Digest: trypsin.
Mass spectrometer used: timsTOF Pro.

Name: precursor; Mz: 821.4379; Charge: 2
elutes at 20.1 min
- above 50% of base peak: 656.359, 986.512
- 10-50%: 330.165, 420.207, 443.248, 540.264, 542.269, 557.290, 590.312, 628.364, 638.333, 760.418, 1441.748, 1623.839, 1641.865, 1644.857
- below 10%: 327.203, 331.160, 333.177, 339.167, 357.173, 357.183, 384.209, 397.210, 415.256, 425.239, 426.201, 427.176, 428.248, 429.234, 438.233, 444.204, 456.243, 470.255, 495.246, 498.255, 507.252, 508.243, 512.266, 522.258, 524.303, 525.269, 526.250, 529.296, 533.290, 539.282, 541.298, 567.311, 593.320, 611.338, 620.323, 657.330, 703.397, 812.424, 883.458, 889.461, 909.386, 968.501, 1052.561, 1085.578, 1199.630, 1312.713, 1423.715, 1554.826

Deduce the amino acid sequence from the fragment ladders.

Precursor m/z 821.4379 at 2+ works out to 1640.861 Da neutral mass.

y ions, from the C-terminus, starting at water plus a proton (19.018):
y? 333.177: +314.159 = a gap, perhaps K + W
y? 420.207: +87.030 = S
y? 533.290: +113.083 = L/I
y? 590.312: +57.022 = G
y? 703.397: +113.085 = L/I
y? 760.418: +57.021 = G
y? 889.461: +129.043 = E
y? 986.512: +97.051 = P
y? 1085.578: +99.066 = V
y? 1199.630: +114.052 = N
y? 1312.713: +113.083 = L/I
y? 1441.748: +129.035 = E
y? 1554.826: +113.078 = L/I
Step from the final y ion to the whole peptide (MH+): 87.04 = S

b series, reading in from the N-terminus, initial value a proton (1.007):
b? 330.165: +329.158 = residues left unassigned
b? 443.248: +113.083 = L/I
b? 557.290: +114.042 = N
b? 656.359: +99.069 = V
b? 1052.561: +396.202 = residues left unassigned

Sequence with mass gaps: SLELNVPEGLGLS[314.159 Da]. L is written for L/I.

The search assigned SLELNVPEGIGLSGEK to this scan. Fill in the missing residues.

Gap 314.159 -> GEK (314.159)
Its calculated mass is 1640.862 Da, and the precursor gives 1640.861.

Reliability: secure
Peak assignments:
* 327.203 = int(LNV)
* 330.165 = b3
* 333.177 = y3
* 339.167 = int(ELN-H2O)
* 357.173 = int(ELN)
* 415.256 = a4
* 420.207 = y4
* 425.239 = b4-H2O
* 443.248 = b4
* 456.243 = int(ELNV)
* 529.296 = a5
* 533.290 = y5
* 539.282 = b5-H2O
* 540.264 = b5-NH3
* 557.290 = b5
* 567.311 = int(PEGIGL)
* 590.312 = y6
* 628.364 = a6
* 656.359 = b6
* 703.397 = y7
* 760.418 = y8
* 812.424 = parent-H2O++
* 889.461 = y9
* 968.501 = y10-H2O
* 986.512 = y10
* 1052.561 = b10
* 1085.578 = y11
* 1199.630 = y12
* 1312.713 = y13
* 1441.748 = y14
* 1554.826 = y15
* 1641.865 = parent